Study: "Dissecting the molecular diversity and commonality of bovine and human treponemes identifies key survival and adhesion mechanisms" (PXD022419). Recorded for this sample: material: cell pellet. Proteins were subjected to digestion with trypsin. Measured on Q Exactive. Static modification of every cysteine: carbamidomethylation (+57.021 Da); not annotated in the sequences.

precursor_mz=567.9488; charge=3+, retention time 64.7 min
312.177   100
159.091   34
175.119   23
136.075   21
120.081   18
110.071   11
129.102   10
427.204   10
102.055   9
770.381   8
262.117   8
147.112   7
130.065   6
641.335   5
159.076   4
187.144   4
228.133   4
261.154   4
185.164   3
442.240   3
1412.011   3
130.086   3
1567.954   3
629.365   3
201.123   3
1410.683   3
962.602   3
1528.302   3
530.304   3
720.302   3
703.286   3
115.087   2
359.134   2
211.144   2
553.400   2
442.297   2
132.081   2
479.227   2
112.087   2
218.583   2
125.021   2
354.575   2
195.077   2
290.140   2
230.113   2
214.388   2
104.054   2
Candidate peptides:
1. TGWNFNLVETLN(+0.98)HR (confidence 0.99)
Modifications: deamidation on N12
Formula: C76H112N22O23
Calculated mass: 1700.8271 Da
Backbone bonds with an ion: 7 of 13
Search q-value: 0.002
Observed mass: 1700.825 Da
Order taken from the database: T1-G2, W3-N6, L7-V8, T10-L11
Fragment matches:
- 175.119: y1
- 312.177: y2
- 427.204: y3
- 641.335: y5
- 770.381: y6
- 159.076: b2
- 720.302: b6
- 703.286: b6-NH3
- 228.133: internal NL
- 262.117: internal NF
- 102.055: imm. E
- 110.071: imm. H
- 112.087: imm. R-NH3
- 120.081: imm. F
- 159.091: imm. W